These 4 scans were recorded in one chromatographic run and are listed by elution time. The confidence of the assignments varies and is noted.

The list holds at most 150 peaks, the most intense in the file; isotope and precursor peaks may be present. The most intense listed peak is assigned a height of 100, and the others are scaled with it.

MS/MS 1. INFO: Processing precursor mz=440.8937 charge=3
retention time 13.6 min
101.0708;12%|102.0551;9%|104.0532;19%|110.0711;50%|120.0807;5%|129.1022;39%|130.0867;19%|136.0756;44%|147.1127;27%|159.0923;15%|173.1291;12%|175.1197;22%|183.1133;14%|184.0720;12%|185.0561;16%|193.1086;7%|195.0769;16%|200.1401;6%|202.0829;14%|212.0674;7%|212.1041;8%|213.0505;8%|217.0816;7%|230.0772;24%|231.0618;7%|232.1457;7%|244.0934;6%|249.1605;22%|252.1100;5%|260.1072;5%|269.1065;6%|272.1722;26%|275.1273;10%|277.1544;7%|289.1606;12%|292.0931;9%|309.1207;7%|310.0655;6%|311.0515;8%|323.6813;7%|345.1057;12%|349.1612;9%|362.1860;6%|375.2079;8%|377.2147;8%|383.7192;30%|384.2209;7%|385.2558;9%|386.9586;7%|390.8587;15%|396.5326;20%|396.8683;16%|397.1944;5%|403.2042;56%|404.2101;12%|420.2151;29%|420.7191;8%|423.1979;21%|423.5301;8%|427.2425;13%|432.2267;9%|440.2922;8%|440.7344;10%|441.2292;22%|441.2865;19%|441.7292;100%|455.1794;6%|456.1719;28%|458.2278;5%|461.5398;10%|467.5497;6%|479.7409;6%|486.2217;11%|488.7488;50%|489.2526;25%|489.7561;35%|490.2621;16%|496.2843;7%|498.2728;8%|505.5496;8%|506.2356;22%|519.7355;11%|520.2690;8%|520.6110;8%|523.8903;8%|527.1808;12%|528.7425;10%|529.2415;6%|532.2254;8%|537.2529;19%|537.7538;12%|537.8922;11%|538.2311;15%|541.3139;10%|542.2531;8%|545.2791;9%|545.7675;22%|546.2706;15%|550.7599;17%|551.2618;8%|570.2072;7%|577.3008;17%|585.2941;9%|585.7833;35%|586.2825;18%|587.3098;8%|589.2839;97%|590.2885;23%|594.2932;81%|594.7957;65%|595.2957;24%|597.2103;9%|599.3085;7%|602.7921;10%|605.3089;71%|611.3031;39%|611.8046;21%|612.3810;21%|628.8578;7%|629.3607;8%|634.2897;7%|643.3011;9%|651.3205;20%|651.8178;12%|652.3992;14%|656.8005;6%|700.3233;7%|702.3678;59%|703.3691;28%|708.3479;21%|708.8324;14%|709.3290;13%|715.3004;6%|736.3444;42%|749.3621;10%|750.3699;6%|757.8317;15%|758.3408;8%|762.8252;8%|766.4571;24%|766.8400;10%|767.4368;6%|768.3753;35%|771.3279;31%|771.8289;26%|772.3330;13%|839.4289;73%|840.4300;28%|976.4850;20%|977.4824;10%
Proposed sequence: no peptide assigned
A peptide near this m/z would explain some peaks: INDDNPNHHLWNNR/4 at m/z 440.46, with 175.1197 is y(1), 289.1606 is y(2), 403.2042 is y(3), 589.2839 is y(4), 702.3678 is y(5), 839.4289 is y(6), 976.4850 is y(7)

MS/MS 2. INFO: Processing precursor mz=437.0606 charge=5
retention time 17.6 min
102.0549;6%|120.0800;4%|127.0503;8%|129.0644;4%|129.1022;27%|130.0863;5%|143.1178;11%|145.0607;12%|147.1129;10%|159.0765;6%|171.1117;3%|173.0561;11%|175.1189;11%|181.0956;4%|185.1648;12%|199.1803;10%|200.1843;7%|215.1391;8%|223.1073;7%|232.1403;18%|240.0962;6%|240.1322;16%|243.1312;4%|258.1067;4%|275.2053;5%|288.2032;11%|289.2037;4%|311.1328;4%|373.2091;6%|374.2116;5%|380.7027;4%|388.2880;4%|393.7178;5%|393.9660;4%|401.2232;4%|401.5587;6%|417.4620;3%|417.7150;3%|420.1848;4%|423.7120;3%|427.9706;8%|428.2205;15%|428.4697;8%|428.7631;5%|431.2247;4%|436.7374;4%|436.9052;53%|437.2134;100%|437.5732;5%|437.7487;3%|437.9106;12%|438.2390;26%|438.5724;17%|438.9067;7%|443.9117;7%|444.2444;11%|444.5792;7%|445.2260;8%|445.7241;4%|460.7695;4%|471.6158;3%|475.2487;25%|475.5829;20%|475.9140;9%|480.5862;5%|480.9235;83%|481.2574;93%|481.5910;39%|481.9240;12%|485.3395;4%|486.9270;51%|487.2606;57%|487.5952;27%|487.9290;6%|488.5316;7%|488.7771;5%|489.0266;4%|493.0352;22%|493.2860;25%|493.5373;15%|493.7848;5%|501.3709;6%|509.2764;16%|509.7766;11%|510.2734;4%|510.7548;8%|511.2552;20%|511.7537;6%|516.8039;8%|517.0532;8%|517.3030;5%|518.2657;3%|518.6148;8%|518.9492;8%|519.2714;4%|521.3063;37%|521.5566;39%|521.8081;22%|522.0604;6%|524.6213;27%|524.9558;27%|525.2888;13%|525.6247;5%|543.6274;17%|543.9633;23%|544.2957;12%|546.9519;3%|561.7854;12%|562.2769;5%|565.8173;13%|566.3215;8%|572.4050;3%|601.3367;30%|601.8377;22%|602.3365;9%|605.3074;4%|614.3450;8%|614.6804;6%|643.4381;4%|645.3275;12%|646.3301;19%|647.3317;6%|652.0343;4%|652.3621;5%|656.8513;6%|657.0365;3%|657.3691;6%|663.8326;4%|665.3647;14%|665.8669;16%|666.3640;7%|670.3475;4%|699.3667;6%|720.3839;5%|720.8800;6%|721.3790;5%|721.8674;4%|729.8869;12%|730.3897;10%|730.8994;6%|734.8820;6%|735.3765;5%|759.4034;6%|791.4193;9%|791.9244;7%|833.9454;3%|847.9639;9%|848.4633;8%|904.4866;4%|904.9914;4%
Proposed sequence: no peptide assigned

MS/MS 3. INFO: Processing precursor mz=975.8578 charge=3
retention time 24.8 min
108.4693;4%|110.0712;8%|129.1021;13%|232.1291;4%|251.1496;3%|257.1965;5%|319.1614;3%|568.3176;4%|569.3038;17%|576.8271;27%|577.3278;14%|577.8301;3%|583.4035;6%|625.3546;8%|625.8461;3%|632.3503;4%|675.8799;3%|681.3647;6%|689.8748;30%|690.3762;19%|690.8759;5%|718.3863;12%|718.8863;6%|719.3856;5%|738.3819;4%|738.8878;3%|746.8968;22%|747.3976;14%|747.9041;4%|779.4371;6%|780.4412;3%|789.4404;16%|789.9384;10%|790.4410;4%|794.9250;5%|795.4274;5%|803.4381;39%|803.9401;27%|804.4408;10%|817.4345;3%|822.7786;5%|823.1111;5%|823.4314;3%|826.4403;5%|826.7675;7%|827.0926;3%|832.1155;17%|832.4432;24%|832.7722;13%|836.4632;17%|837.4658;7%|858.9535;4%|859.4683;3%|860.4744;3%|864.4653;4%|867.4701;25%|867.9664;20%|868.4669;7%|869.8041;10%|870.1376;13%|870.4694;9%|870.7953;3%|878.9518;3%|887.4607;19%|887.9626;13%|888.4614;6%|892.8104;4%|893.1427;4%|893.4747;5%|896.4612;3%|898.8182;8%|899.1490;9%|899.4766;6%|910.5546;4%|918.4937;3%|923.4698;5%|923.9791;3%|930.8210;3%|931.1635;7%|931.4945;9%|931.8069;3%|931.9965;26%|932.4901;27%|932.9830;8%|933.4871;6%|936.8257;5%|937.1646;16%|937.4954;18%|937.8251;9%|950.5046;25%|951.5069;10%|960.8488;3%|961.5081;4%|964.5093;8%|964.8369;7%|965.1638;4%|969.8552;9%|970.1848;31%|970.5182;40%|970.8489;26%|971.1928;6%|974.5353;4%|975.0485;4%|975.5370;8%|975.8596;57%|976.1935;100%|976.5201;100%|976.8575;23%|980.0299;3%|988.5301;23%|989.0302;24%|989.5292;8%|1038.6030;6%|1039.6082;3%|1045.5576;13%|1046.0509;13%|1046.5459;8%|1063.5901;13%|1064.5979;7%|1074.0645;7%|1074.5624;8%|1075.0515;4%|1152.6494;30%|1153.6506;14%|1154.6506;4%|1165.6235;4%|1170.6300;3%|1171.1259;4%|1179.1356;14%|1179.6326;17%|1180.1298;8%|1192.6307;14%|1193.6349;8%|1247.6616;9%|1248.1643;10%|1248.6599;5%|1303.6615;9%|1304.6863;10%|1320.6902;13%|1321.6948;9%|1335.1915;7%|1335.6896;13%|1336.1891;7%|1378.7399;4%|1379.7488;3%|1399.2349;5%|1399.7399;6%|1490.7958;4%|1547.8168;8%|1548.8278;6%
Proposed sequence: none found

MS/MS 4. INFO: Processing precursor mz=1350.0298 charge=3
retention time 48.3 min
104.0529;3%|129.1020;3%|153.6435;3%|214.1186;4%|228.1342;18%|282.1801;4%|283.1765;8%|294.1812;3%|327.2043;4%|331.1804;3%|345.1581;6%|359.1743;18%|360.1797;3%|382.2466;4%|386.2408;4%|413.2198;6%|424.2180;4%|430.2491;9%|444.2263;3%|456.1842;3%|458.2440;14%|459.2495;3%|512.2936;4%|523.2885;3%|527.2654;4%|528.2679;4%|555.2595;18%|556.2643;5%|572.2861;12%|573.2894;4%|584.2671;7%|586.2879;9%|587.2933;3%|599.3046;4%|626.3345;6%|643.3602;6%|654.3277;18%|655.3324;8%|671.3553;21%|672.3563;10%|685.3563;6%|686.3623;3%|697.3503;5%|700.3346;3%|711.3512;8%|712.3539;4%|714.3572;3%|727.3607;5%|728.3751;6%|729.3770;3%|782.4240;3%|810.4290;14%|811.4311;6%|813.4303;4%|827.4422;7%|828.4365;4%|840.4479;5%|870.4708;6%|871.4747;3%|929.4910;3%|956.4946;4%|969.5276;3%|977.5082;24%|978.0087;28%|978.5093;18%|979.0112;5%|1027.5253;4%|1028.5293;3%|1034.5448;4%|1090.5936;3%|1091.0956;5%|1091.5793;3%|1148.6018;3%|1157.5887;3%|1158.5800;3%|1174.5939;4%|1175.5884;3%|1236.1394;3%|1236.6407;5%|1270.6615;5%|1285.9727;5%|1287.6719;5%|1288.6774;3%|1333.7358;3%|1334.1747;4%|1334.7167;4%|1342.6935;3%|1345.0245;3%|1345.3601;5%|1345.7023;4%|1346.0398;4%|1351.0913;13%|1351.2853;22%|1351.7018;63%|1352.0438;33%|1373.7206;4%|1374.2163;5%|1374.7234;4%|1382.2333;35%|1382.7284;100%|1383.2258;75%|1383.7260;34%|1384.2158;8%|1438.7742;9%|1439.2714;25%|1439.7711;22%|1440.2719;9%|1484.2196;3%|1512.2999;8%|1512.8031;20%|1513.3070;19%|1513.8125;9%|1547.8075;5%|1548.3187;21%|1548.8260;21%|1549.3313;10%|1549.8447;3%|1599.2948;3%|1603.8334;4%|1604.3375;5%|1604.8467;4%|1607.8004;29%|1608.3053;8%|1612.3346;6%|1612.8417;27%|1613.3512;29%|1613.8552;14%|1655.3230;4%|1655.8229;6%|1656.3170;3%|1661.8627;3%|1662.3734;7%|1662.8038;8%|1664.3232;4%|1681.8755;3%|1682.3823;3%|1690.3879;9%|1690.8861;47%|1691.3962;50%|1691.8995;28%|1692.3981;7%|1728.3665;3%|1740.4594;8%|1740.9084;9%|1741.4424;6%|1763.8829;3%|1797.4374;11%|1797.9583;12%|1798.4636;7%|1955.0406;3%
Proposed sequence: unknown
A peptide near this m/z would explain some peaks: GGLMVNVGVEAFLPGSQVDIIPPRDLNEYVGKVYEFK/3 at m/z 1350.70, with 228.1342 is b(3), 294.1812 is y(2), 359.1743 is b(4), 458.2440 is b(5), 572.2861 is b(6), 586.2879 is y(4), 671.3553 is b(7), 685.3563 is y(5), 728.3751 is b(8), 827.4422 is b(9), 870.4708 is y(7), 1027.5253 is b(11), 1174.5939 is b(12), 1287.6719 is b(13)

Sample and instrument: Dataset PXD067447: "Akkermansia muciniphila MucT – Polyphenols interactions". Material from Akkermansia muciniphila ATCC BAA-835 was analysed. Recorded for this sample: strain: MucT (ATCC BAA-835); material: cells; medium: basal medium; treatment: vehicle control; time: 12 h. For digestion, trypsin was used. Recorded with HCD fragmentation (instrument: Orbitrap Exploris 480).